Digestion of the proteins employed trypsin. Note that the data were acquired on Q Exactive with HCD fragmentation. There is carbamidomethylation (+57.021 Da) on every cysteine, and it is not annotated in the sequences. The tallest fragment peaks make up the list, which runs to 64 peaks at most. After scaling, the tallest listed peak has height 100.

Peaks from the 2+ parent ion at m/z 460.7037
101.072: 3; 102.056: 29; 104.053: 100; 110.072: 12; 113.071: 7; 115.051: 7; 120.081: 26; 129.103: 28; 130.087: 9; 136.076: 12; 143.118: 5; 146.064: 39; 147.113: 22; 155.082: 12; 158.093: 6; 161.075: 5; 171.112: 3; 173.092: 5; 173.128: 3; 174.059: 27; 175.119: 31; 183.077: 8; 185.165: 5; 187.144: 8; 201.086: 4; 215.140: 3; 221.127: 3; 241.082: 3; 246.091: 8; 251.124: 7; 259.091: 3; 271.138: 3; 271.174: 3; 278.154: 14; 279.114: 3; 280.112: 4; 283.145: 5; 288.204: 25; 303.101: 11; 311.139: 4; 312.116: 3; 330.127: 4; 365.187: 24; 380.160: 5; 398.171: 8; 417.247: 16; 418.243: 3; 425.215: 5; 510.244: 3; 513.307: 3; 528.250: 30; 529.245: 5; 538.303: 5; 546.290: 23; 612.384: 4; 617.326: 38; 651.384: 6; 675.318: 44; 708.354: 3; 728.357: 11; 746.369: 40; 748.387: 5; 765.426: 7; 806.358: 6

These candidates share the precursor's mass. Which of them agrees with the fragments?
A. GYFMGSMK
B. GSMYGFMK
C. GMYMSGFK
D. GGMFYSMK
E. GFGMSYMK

Best fit: D
For the b and y ions, the match counts are 3 for A, 3 for B, 1 for C, 8 for D and 3 for E.

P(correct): 0.99
Fragment annotation:
* 104.053 = imm. M
* 115.051 = b2
* 120.081 = imm. F
* 129.103 = y1-18
* 130.087 = y1-17
* 136.076 = imm. Y
* 147.113 = y1
* 246.091 = b3
* 278.154 = y2
* 365.187 = y3
* 380.160 = int. FYS-18
* 398.171 = int. FYS
* 510.244 = y4-18
* 528.250 = y4
* 675.318 = y5
* 806.358 = y6